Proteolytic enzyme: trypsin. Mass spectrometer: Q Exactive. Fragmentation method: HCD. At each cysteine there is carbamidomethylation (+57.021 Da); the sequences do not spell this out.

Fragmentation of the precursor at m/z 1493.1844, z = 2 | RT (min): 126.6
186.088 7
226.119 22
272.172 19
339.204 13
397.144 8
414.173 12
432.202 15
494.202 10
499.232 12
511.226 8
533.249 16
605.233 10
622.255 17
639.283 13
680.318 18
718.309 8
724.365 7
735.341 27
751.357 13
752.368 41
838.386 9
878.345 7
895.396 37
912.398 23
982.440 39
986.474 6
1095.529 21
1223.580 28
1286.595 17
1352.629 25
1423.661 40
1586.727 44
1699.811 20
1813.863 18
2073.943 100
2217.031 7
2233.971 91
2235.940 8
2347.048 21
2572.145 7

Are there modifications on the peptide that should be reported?
No, none.

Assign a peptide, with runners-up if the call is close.
GQNNPQICPYNLYAEQLSGSAFTCPR (high, 99%)

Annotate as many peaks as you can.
[(1586.727, "y14"), (752.368, "b7"), (1423.661, "y13"), (982.440, "y9"), (1223.580, "y11"), (735.341, "b7-17"), (1352.629, "y12"), (912.398, "b8"), (226.119, "int(PQ)"), (1095.529, "y10"), (1699.811, "y15"), (272.172, "y2"), (1813.863, "y16"), (680.318, "y5"), (622.255, "b6-17"), (1286.595, "y22^2"), (533.249, "y4"), (432.202, "y3"), (339.204, "int(PQI)"), (751.357, "y6"), (639.283, "b6"), (499.232, "int(PQIC)"), (414.173, "b4"), (494.202, "b5-17"), (838.386, "y7"), (397.144, "b4-17"), (511.226, "b5"), (186.088, "b2")]

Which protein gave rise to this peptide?
Homogentisate 1,2-dioxygenase (Hgd, A6IR88), residues 28 to 53; it is shared, with other genes numbering 1.

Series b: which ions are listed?
b2, b4, b5, b6, b7 and b8.

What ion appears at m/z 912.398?
m/z 912.398 is due to b8, that is, the first 8 residues (GQNNPQIC), charge 1+.

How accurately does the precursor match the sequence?
From the calculated m/z, 1493.1845, an error of -0.1 ppm follows.